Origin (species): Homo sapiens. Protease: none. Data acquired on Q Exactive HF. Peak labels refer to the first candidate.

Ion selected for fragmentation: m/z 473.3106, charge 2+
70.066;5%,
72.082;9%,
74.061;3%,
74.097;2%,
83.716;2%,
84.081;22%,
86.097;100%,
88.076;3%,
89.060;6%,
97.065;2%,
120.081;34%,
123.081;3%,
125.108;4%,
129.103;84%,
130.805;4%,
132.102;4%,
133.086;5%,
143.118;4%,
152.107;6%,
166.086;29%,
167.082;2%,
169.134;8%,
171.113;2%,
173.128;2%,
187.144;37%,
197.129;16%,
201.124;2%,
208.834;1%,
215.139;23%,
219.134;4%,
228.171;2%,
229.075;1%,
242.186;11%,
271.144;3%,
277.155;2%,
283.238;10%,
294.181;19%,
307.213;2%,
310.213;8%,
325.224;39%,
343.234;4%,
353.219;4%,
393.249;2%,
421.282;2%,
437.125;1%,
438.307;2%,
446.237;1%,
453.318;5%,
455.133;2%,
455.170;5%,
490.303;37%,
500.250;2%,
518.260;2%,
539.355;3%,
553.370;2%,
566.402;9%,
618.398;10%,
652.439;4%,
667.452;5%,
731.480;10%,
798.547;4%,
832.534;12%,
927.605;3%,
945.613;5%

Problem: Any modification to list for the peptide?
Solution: No, nothing to report.

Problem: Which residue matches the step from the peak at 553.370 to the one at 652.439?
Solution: gap=99.069; residue=valine (V); residue mass=99.068

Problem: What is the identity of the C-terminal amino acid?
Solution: Residue: phenylalanine (F).

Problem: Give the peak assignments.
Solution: 166.086 = y(1) +F, 294.181 = y(2) +K, 393.249 = y(3) +V, 490.303 = y(4) +P, 618.398 = y(5) +K, 731.480 = y(6) +L, 832.534 = y(7) +T, 215.139 = b(2) +LT, 553.370 = b(5) +LKP, 652.439 = b(6) +V, 277.155 = y(2)-NH3, 197.129 = b(2)-H2O, 310.213 = b(3)-H2O, 438.307 = b(4)-H2O, 187.144 = a(2), 945.613 = prec, 228.171 = int. VK, 242.186 = int. LK, 325.224 = int. KPV, 343.234 = int. TLK, 453.318 = int. KPVK, 70.066 = imm P, 72.082 = imm V, 74.061 = imm T, 84.081 = imm K-NH3, 86.097 = imm L/I, 120.081 = imm F

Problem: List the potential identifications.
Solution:
#1 LTLKPVKF	confident

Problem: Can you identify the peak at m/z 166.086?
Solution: Ion y(1) is the peak at m/z 166.086: the last residue (F), charge 1+.

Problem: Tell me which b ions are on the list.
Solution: b2, b5 and b6.